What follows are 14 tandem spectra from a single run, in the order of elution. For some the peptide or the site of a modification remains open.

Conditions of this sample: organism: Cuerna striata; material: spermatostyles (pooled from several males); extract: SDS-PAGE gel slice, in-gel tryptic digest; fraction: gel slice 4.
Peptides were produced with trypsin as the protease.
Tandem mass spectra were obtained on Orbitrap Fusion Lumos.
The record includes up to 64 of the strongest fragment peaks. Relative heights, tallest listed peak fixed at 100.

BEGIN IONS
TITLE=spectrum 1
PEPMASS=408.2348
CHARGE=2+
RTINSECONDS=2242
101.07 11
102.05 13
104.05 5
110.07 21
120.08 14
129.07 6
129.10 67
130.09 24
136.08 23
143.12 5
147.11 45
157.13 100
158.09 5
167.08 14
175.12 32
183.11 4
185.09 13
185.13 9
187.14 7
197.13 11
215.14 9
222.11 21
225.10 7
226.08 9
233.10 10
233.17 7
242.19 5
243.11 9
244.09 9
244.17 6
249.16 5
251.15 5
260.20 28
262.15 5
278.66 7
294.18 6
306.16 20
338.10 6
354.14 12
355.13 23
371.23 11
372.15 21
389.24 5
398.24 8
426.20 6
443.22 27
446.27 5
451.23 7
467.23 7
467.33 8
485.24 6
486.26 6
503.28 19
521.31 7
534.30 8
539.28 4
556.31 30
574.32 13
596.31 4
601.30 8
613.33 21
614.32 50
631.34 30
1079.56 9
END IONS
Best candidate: AIQNELK (confidence 0.99)
Peaks accounted for: 101.07 imm(Q); 102.05 imm(E); 129.10 y1-H2O; 130.09 y1-NH3; 147.11 y1; 157.13 a2; 185.13 b2; 242.19 y2-H2O; 260.20 y2; 354.14 QNE-H2O internal; 371.23 y3-H2O; 372.15 QNE internal; 389.24 y3; 485.24 IQNE internal; 486.26 y4-NH3; 503.28 y4; 613.33 y5-H2O; 614.32 y5-NH3; 631.34 y5

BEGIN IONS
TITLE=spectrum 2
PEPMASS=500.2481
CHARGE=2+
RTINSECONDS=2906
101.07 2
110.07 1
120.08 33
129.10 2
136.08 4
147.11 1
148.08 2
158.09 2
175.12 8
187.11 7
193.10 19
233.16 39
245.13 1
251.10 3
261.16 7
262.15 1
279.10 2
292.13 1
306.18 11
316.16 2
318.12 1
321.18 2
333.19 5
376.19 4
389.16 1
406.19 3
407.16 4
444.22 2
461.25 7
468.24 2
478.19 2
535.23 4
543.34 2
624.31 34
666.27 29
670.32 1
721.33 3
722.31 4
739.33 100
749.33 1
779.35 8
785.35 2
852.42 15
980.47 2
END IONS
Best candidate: FIDYQASR (confidence 0.99)
Peaks accounted for: 101.07 imm(Q); 120.08 imm(F); 136.08 imm(Y); 158.09 y1-NH3; 175.12 y1; 233.16 a2; 245.13 y2-NH3; 251.10 DY-CO internal; 261.16 b2; 262.15 y2; 279.10 DY internal; 292.13 YQ internal; 316.16 y3-NH3; 333.19 y3; 376.19 b3; 407.16 DYQ internal; 444.22 y4-NH3; 461.25 y4; 478.19 DYQA internal; 624.31 y5; 721.33 b6-NH3; 722.31 y6-NH3; 739.33 y6; 852.42 y7

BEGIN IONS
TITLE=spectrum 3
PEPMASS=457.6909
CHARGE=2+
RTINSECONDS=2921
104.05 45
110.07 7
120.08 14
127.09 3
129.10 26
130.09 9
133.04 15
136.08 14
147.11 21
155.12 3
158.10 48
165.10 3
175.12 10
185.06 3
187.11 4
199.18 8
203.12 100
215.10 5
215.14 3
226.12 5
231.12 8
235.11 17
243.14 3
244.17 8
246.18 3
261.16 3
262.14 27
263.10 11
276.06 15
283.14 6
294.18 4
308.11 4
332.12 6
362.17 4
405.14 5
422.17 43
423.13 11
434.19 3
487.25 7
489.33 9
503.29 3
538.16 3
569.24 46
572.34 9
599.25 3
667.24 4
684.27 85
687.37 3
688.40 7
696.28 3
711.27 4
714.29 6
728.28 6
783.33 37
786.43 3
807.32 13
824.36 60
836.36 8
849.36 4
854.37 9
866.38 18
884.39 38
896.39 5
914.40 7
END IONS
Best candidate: MVDFC(+57.02)DK (confidence 0.99)
Peaks accounted for: 104.05 imm(M); 120.08 imm(F); 129.10 y1-H2O; 130.09 y1-NH3; 133.04 imm(C(cam)); 147.11 y1; 187.11 VD-CO internal; 203.12 a2; 215.10 VD internal; 231.12 b2; 235.11 DF-CO internal; 262.14 y2; 263.10 DF internal; 276.06 C(+57.02)D internal; 308.11 FC(+57.02) internal; 362.17 VDF internal; 405.14 y3-NH3; 422.17 y3; 423.13 DFC(+57.02) internal; 538.16 DFC(+57.02)D internal; 569.24 y4; 667.24 y5-NH3; 684.27 y5; 783.33 y6

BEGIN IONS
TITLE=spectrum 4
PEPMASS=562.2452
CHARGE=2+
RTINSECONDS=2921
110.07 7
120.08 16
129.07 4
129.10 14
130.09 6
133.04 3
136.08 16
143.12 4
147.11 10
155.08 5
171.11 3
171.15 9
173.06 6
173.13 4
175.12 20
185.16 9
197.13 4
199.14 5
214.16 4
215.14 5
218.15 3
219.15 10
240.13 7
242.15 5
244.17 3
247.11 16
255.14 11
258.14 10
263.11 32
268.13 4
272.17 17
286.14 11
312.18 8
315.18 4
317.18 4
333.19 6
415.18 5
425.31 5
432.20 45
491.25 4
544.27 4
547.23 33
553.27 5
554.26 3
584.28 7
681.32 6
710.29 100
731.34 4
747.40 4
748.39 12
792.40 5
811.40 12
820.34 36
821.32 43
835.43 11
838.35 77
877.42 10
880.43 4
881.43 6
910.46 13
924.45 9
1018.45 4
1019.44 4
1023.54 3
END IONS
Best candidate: DGLQYDC(+57.02)PR (confidence 0.99)
Peaks accounted for: 133.04 imm(C(cam)); 136.08 imm(Y); 143.12 GL-CO internal; 171.11 GL internal; 173.06 b2; 175.12 y1; 214.16 LQ-CO internal; 242.15 LQ internal; 255.14 y2-NH3; 258.14 a3; 268.13 b3-H2O; 272.17 y2; 286.14 b3; 415.18 y3-NH3; 432.20 y3; 547.23 y4; 710.29 y5; 820.34 y6-H2O; 821.32 y6-NH3; 838.35 y6

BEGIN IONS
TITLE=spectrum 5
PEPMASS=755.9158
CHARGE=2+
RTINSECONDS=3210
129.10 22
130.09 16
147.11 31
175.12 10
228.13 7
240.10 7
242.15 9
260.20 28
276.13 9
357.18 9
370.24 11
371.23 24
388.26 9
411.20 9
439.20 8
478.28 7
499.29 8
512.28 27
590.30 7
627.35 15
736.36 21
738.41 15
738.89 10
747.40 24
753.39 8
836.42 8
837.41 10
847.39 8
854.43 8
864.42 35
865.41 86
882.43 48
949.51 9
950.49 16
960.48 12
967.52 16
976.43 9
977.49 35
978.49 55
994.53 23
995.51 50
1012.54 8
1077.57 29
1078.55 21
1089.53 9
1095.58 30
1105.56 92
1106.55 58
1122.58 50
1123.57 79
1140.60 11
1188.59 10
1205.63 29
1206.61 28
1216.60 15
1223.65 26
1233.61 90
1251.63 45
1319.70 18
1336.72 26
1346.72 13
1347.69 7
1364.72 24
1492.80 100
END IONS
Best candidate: QPLREEELQQLK (confidence 0.99)
Peaks accounted for: 129.10 y1-H2O; 130.09 y1-NH3; 147.11 y1; 242.15 LQ internal; 260.20 y2; 370.24 y3-H2O; 371.23 y3-NH3; 388.26 y3; 478.28 b4-NH3; 499.29 y4-NH3; 736.36 b6-NH3; 747.40 prec-NH3^2; 753.39 b6; 854.43 a7; 864.42 b7-H2O; 865.41 b7-NH3; 882.43 b7; 967.52 a8; 977.49 b8-H2O; 978.49 b8-NH3; 995.51 b8; 1095.58 a9; 1105.56 b9-H2O; 1106.55 b9-NH3; 1123.57 b9; 1233.61 b10-H2O; 1251.63 b10; 1336.72 a11; 1346.72 b11-H2O; 1347.69 b11-NH3; 1364.72 b11

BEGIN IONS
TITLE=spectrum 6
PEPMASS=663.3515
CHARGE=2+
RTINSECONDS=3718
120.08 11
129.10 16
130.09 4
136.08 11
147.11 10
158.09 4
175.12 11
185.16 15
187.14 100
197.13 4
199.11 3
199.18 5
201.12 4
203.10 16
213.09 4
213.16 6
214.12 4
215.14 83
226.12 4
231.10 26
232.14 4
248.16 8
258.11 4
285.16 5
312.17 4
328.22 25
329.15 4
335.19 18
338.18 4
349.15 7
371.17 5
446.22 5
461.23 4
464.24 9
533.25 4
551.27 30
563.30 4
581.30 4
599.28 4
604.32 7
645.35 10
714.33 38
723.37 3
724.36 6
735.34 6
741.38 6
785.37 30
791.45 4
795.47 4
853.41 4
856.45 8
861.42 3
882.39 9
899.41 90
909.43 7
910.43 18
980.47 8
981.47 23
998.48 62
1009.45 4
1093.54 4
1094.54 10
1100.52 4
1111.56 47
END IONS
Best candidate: TLLVNAYSESTK (confidence 0.99)
Peaks accounted for: 129.10 y1-H2O; 130.09 y1-NH3; 136.08 imm(Y); 147.11 y1; 185.16 LV-CO internal; 187.14 a2; 197.13 b2-H2O; 213.16 LV internal; 214.12 VN internal; 215.14 b2; 248.16 y2; 285.16 VNA internal; 328.22 b3; 335.19 y3; 349.15 NAY internal; 446.22 y4-H2O; 464.24 y4; 533.25 y5-H2O; 551.27 y5; 714.33 y6; 785.37 y7; 882.39 y8-NH3; 899.41 y8; 980.47 y9-H2O; 998.48 y9; 1094.54 y10-NH3; 1111.56 y10

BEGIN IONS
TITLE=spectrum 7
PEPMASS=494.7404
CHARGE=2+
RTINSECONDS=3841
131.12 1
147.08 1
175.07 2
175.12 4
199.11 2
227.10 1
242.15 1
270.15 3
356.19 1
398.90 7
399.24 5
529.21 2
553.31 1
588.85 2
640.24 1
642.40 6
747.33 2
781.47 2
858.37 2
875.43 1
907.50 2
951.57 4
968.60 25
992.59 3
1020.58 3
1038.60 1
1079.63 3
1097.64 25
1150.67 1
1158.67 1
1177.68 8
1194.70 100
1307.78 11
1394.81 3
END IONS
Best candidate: LQDEFHLS (confidence 0.90)
Peaks accounted for: 242.15 b2; 356.19 y3; 747.33 y6; 858.37 y7-NH3

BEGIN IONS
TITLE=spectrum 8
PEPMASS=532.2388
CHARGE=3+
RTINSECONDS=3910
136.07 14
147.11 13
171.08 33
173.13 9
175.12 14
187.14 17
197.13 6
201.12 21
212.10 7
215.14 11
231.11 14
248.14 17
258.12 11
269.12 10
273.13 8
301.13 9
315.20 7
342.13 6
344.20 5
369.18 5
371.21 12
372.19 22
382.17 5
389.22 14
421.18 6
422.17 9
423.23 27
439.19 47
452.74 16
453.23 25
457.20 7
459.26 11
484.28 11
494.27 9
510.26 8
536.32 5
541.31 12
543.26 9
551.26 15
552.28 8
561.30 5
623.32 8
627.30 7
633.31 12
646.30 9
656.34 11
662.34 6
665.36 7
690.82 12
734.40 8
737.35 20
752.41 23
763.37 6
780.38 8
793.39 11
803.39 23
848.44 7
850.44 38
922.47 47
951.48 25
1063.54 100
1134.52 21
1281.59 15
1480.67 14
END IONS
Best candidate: DLYDSAFHPDTGEK (confidence 0.60)
Peaks accounted for: 147.11 y1; 201.12 a2; 457.20 y8-NH3^2; 646.30 y6
Looks chimeric with: HYIELHPEDFPAK, charge 3, m/z 532.60; its peaks: 301.13 b2; 315.20 y3; 543.26 b4; 656.34 b5; 793.39 b6; 803.39 y7; 1134.52 b9; 1281.59 b10

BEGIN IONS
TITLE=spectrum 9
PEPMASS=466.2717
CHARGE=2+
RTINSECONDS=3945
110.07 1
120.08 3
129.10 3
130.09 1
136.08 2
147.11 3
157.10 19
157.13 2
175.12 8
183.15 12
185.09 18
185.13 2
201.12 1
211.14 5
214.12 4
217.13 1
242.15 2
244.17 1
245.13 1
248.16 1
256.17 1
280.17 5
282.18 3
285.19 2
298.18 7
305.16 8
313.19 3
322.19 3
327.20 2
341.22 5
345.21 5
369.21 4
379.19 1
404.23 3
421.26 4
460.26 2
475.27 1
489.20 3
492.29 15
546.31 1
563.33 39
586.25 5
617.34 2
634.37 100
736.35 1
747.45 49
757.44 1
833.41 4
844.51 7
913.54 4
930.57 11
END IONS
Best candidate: SPIAAAVFR (confidence 0.99)
Peaks accounted for: 120.08 imm(F); 157.10 a2; 157.13 IA-CO internal; 175.12 y1; 183.15 PI-CO internal; 185.09 b2; 185.13 IA internal; 211.14 PI internal; 214.12 AAA internal; 242.15 AAV internal; 256.17 IAA internal; 280.17 b3-H2O; 282.18 PIA internal; 298.18 b3; 305.16 y2-NH3; 313.19 AAAV internal; 322.19 y2; 327.20 IAAA internal; 341.22 a4; 369.21 b4; 404.23 y3-NH3; 421.26 y3; 475.27 y4-NH3; 492.29 y4; 546.31 y5-NH3; 563.33 y5; 617.34 y6-NH3; 634.37 y6; 747.45 y7; 844.51 y8

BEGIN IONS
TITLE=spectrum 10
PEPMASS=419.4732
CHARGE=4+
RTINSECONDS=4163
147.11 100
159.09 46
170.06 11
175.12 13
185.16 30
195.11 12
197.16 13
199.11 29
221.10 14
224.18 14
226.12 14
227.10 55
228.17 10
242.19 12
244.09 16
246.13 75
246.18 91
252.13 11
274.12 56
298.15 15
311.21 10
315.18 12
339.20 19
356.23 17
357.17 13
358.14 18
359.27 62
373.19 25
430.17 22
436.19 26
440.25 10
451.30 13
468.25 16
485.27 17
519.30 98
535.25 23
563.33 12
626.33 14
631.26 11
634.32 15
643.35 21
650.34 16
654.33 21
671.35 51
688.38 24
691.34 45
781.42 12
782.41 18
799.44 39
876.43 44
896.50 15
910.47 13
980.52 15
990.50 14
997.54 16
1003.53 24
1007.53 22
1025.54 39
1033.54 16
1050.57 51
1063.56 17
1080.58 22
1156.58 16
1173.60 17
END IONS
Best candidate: KLNEWKPEMC(+57.02)LVK (confidence 0.99)
Peaks accounted for: 147.11 y1; 159.09 imm(W); 199.11 PE-CO internal; 224.18 b2-H2O; 227.10 PE internal; 228.17 y2-H2O; 242.19 b2; 244.09 NE internal; 246.13 C(+57.02)L-CO internal; 246.18 y2; 274.12 C(+57.02)L internal; 315.18 WK internal; 339.20 b3-NH3; 356.23 b3; 357.17 LNE internal; 358.14 PEM internal; 359.27 y3; 373.19 C(+57.02)LV internal; 430.17 NEW internal; 440.25 b7-NH3^2; 468.25 b4-NH3; 485.27 b4; 519.30 y4; 631.26 PEMC(+57.02)L internal; 643.35 a5; 650.34 y5; 654.33 b5-NH3; 671.35 b5; 781.42 b6-H2O; 782.41 b6-NH3; 799.44 b6; 876.43 y7; 896.50 b7; 1007.53 b8-H2O; 1025.54 b8; 1156.58 b9

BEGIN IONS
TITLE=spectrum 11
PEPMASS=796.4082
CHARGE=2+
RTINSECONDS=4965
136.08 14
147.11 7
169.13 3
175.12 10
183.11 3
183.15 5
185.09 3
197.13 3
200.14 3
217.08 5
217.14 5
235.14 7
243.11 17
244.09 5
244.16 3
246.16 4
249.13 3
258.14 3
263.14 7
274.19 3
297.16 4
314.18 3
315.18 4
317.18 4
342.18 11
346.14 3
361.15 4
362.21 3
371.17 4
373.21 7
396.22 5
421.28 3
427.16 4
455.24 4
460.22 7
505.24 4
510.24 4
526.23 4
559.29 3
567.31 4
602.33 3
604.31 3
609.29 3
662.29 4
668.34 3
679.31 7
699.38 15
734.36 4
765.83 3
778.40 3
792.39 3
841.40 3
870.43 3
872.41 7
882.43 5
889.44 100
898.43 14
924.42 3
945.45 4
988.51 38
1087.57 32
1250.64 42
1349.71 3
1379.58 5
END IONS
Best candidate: GGQVYVVPIGGMC(+57.02)VR (confidence 0.99)
Peaks accounted for: 136.08 imm(Y); 169.13 VP-CO internal; 175.12 y1; 197.13 VP internal; 235.14 VY-CO internal; 243.11 b3; 263.14 VY internal; 274.19 y2; 314.18 a4; 342.18 b4; 362.21 VYV internal; 505.24 b5; 604.31 b6; 679.31 y6; 872.41 y8-NH3; 889.44 y8; 988.51 y9; 1087.57 y10; 1250.64 y11; 1349.71 y12

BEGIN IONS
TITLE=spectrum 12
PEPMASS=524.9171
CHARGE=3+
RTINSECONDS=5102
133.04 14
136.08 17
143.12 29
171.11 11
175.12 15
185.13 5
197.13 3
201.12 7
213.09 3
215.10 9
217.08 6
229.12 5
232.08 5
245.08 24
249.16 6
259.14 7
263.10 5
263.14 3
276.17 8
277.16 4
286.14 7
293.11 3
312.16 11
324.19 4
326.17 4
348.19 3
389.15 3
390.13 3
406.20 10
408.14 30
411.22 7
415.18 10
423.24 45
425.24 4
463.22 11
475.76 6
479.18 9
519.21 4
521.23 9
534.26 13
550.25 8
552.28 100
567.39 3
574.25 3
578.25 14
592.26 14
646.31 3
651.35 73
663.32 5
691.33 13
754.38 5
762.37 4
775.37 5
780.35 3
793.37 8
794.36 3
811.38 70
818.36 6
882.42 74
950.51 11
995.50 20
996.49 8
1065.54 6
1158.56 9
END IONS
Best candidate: AVDEYLAC(+57.02)VEFTR (confidence 0.99)
Peaks accounted for: 133.04 imm(C(cam)); 136.08 imm(Y); 143.12 a2; 171.11 b2; 175.12 y1; 185.13 LA internal; 201.12 VE-CO internal; 215.10 VD internal; 217.08 DE-CO internal; 229.12 VE internal; 232.08 AC(+57.02) internal; 245.08 DE internal; 249.16 YL-CO internal; 259.14 y2-NH3; 276.17 y2; 277.16 YL internal; 286.14 b3; 293.11 EY internal; 326.17 y5^2; 348.19 YLA internal; 389.15 C(+57.02)VE internal; 390.13 DEY-H2O internal; 406.20 EYL internal; 408.14 DEY internal; 415.18 b4; 423.24 y3; 521.23 DEYL internal; 534.26 y4-H2O; 550.25 a5; 552.28 y4; 578.25 b5; 651.35 y5; 691.33 b6; 762.37 b7; 793.37 y6-H2O; 794.36 y6-NH3; 811.38 y6; 882.42 y7; 995.50 y8; 1158.56 y9

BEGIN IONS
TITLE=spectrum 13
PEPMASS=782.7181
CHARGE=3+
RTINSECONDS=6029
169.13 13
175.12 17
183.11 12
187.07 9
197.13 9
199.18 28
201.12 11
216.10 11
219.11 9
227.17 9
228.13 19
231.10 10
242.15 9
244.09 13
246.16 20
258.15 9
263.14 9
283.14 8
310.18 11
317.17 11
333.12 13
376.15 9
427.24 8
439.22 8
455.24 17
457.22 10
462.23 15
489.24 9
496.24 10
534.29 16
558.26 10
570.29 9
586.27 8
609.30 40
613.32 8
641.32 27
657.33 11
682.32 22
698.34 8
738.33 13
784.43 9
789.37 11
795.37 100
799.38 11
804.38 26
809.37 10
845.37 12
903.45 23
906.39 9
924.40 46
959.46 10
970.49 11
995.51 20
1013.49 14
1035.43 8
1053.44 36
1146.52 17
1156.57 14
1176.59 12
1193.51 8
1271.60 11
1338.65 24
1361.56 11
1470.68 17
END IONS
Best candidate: LNTELSAFAQDWADHLASTQK (confidence 0.90)
Peaks accounted for: 228.13 b2; 258.15 y2-NH3; 534.29 y5; 641.32 b6-NH3; 784.43 y7; 809.37 y14^2; 970.49 y9; 1156.57 y10; 1271.60 y11; 1470.68 y13
Looks chimeric with: IIEDVSLIWADYK, charge 2, m/z 782.92; its peaks: 227.17 b2; 310.18 y2; 496.24 y4; 682.32 y5; 995.51 y8; 1338.65 y11

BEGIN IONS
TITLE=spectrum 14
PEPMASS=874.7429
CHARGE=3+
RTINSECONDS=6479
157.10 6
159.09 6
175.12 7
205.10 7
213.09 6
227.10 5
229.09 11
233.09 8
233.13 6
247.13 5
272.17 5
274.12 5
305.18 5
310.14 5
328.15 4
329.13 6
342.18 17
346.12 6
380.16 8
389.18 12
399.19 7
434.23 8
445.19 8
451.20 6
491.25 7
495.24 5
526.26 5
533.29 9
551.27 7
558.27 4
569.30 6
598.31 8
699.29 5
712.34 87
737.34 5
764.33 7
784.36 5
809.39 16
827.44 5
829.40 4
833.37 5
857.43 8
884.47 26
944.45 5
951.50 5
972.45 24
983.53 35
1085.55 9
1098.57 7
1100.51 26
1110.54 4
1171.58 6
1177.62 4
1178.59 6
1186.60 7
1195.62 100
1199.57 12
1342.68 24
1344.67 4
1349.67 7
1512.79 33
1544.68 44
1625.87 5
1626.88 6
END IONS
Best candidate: RPSANADPYQVC(+57.02)NAIVC(+57.02)SVC(+57.02)LLD (confidence 0.90)
Peaks accounted for: 247.13 y2; 346.12 C(+57.02)NA internal; 389.18 PYQ internal; 445.19 VC(+57.02)NA internal; 712.34 b7; 737.34 b13^2; 764.33 b14-NH3^2; 809.39 b8; 829.40 b15^2; 972.45 b9; 1100.51 b10; 1171.58 a11; 1199.57 b11; 1544.68 b14
Looks chimeric with: TMFAM(+15.99)PETAIGLFPDVGASHFLPR, charge 3, m/z 874.44; its peaks: 175.12 y1; 233.09 b2; 272.17 y2; 380.16 b3; 451.20 b4; 884.47 y8; 983.53 y9; 1098.57 y10; 1195.62 y11; 1342.68 y12; 1512.79 y14; 1625.87 y15